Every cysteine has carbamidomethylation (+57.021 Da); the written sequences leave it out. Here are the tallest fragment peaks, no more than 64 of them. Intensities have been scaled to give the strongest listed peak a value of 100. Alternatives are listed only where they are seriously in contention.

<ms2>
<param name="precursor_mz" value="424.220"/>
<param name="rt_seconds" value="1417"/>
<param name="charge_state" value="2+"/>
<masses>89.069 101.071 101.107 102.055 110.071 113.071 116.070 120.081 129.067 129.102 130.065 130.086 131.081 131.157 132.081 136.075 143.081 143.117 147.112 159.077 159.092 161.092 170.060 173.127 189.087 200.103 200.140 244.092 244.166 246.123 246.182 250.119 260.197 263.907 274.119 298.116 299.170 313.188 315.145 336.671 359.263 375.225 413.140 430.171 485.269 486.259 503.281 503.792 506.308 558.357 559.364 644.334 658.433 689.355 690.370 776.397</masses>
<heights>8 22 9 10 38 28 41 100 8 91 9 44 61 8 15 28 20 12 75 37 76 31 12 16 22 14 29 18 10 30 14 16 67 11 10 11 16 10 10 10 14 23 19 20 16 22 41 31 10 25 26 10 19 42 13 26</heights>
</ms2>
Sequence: ASWQDLK, very strong, 99%
Monoisotopic mass: 846.4236 Da
Share of listed intensity explained: 47%
Bonds covered: 6 of 6
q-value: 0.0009
Observed mass: 846.425 Da
Residues the ladder does not order: none
Identified fragments: 101.07 is imm Q, 101.11 is imm K, 129.10 is y1-H2O, 130.09 is y1-NH3, 131.08 is a2, 147.11 is y1, 159.08 is b2, 159.09 is imm W, 260.20 is y2, 336.67 is y5-NH3²⁺, 375.23 is y3, 430.17 is internal-WQD, 485.27 is y4-H2O, 486.26 is y4-NH3, 503.28 is y4, 689.36 is y5, 776.40 is y6

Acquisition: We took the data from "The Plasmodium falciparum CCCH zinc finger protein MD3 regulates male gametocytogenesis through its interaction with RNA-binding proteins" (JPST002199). The sample: organism: Plasmodium falciparum. Digestion of the proteins employed trypsin. Spectra were acquired by HCD fragmentation.